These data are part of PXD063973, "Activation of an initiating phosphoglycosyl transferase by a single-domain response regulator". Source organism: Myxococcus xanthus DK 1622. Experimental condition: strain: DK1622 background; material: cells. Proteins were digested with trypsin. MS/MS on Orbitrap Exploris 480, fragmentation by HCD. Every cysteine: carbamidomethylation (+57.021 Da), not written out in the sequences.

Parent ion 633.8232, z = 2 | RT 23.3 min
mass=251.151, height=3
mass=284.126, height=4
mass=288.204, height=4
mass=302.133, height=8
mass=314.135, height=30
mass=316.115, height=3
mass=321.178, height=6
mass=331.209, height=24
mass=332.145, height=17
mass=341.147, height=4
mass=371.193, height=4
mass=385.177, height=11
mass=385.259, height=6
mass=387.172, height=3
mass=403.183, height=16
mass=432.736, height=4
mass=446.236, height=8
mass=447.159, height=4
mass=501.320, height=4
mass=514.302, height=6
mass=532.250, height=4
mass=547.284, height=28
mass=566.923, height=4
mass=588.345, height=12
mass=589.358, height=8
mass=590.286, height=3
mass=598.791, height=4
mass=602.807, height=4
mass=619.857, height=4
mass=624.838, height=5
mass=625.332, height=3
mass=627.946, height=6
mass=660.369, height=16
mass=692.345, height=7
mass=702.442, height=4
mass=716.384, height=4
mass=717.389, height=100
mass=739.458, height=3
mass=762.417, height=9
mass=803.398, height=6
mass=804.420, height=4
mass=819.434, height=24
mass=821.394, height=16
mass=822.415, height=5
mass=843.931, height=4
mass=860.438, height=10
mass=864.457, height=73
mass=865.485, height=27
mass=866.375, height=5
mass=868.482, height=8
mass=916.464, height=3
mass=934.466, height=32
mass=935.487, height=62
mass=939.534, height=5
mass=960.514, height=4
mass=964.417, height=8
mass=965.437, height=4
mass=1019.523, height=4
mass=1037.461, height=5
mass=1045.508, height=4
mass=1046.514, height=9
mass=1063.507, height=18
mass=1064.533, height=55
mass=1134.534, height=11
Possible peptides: {"TTEAFGLTDVGR": "highly likely, 90%"}
Modified residues: none | Molecular formula: C54H87N15O20 | Precursor mass error: +5.3 ppm | Intensity explained: 56% | Species: Myxococcus xanthus | Precursor neutral mass: 1265.632 Da | Peptide ends: one end was not made by the enzyme | Residues the ladder does not order: V10-R12
What each peak is: 284.126 internal TEA-H2O, 302.133 internal TEA, 314.135 b3-H2O, 331.209 y3, 332.145 b3, 403.183 b4, 432.736 y8(2+), 446.236 y4, 547.284 y5, 660.369 y6, 717.389 y7, 803.398 b8-H2O, 864.457 y8, 935.487 y9, 1064.533 y10